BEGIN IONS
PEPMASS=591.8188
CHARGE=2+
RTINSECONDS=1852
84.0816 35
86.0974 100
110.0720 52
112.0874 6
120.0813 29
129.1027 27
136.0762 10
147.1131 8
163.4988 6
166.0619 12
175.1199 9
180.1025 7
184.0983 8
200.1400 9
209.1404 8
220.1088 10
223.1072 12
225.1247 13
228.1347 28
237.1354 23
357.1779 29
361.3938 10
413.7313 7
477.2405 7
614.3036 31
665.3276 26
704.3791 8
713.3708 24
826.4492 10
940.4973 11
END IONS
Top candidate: [Acetyl]-SINLVHQSSR
Posterior probability: 0.99
PTMs: acetylation on the N-terminus
Theoretical neutral mass: 1181.6153 Da
Bonds covered: 6 of 9
From protein: Methyltransferase type 11 domain-containing protein (DDB_G0267734, Q55GC0)
Protein positions: 2-11
Assignments:
  86.0974 immonium L/I
  110.0720 immonium H
  614.3036 y5
  357.1779 b3
  228.1347 int IN
  713.3708 y6
  237.1354 int VH
  225.1247 b2-H2O
  940.4973 y8
  826.4492 y7
  175.1199 y1
  200.1400 int IN-CO
  209.1404 int VH-CO
  413.7313 y7(2+)
  477.2405 y4
  112.0874 immonium R-NH3

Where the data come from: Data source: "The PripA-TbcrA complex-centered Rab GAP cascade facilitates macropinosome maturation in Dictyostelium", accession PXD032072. The sample was sourced from Dictyostelium discoideum. The protein sample was treated with trypsin for digestion. The spectra come from Q Exactive, and fragmentation was by HCD.